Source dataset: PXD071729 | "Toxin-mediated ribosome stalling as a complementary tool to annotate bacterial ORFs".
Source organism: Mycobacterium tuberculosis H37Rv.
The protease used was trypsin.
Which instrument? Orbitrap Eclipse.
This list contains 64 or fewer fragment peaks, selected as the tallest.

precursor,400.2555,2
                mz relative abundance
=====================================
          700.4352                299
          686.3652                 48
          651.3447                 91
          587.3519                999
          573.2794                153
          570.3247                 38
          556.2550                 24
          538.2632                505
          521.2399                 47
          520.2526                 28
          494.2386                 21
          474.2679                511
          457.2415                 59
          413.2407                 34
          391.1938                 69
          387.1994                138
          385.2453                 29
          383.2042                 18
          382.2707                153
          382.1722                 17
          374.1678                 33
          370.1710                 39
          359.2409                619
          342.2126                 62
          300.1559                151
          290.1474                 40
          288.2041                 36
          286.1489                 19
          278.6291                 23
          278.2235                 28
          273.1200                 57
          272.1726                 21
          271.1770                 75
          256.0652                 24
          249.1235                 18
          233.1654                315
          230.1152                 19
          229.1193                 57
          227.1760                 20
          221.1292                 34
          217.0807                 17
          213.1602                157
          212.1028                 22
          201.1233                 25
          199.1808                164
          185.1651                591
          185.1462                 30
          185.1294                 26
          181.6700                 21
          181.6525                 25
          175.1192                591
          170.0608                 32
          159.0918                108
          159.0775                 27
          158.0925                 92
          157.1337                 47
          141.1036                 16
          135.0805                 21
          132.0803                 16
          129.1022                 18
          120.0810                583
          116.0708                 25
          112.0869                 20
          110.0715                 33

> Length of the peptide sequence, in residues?
Its length is 7 residues.

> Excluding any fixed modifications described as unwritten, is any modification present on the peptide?
No reportable modification.

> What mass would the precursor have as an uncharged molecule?
Subtract 1.00728 from the m/z and multiply the result by 2: 798.496 Da.

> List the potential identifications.
VLIDAIR
Estimated confidence: fairly confident, 95%

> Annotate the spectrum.
mz,ion
587.3519,y5
359.2409,y3
175.1192,y1
185.1651,a2
474.2679,y4
700.4352,y6
199.1808,int. LI-CO
213.1602,b2
300.1559,int. IDA
158.0925,y1-NH3
271.1770,y2-NH3
342.2126,y3-NH3
457.2415,y4-NH3
229.1193,int. ID
157.1337,int. AI-CO
570.3247,y5-NH3
288.2041,y2
413.2407,int. LIDA
185.1294,int. AI
201.1233,int. ID-CO
227.1760,int. LI
112.0869,imm R-NH3

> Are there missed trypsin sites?
No missed sites.